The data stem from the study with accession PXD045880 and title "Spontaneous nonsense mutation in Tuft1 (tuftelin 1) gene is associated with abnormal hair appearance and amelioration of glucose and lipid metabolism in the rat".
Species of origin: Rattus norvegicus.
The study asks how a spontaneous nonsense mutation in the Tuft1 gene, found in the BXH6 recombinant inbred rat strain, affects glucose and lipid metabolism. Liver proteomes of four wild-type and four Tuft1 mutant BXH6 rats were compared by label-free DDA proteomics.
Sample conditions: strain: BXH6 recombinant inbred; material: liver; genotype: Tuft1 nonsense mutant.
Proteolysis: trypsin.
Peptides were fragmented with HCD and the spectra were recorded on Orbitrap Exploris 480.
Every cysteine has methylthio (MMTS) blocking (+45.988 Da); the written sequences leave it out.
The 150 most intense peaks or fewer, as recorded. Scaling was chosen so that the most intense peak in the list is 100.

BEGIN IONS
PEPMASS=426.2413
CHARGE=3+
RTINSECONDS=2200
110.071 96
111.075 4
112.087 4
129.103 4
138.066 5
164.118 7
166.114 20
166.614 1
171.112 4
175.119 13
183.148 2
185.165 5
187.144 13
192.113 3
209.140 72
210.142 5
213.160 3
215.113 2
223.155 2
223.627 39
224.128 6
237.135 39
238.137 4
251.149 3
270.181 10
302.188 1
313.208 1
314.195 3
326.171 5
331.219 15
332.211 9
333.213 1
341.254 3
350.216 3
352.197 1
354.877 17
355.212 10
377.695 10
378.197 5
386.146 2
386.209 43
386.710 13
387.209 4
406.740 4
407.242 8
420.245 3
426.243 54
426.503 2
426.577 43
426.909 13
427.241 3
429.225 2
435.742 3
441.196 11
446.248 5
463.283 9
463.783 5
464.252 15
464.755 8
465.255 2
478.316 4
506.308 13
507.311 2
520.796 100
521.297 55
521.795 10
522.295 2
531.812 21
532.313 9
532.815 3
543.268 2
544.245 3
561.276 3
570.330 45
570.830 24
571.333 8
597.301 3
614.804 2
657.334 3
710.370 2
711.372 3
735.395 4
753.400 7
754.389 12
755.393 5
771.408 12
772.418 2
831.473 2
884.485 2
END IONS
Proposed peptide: HVLGVPLDDRR (99%)
Chemical formula: C55H93N19O16
Precursor error: -2.1 ppm
Explained intensity: 87%
Bonds covered: 10 of 10
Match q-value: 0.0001
Annotation: 110.071 (Imm-H); 111.075 (Imm-H iso1); 112.087 (Imm-R-NH3); 166.114 (y2++); 166.614 (y2++ iso1); 171.112 (internal LG); 175.119 (y1); 185.165 (internal VL-CO); 209.140 (a2); 210.142 (a2 iso1); 213.160 (internal VL); 215.113 (y3-NH3++); 223.627 (y3++); 224.128 (y3++ iso1); 237.135 (b2); 238.137 (b2 iso1); 270.181 (internal VLG); 302.188 (b6++); 313.208 (y2-H2O); 314.195 (y2-NH3); 326.171 (internal PLD); 331.219 (y2); 332.211 (b3-H2O); 333.213 (b3-H2O iso1); 350.216 (b3); 377.695 (y6-NH3++); 378.197 (y6-NH3++ iso1); 386.209 (y6++); 386.710 (y6++ iso1); 387.209 (y6++ iso2); 407.242 (b4); 426.243 (precursor+++); 426.577 (precursor+++ iso1); 426.909 (precursor+++ iso2); 427.241 (precursor+++ iso3); 429.225 (y3-NH3); 435.742 (y7++); 441.196 (internal PLDD); 446.248 (y3); 464.252 (y8++); 464.755 (y8++ iso1); 465.255 (y8++ iso2); 478.316 (a5); 506.308 (b5); 507.311 (b5 iso1); 520.796 (y9++); 521.297 (y9++ iso1); 521.795 (y9++ iso2); 522.295 (y9++ iso3); 543.268 (y4-H2O); 544.245 (y4-NH3); 561.276 (y4); 570.330 (y10++); 570.830 (y10++ iso1); 571.333 (y10++ iso2); 597.301 (internal PLDDR); 657.334 (y5-NH3); 753.400 (y6-H2O); 754.389 (y6-NH3); 755.393 (y6-NH3 iso1); 771.408 (y6); 772.418 (y6 iso1); 831.473 (b8)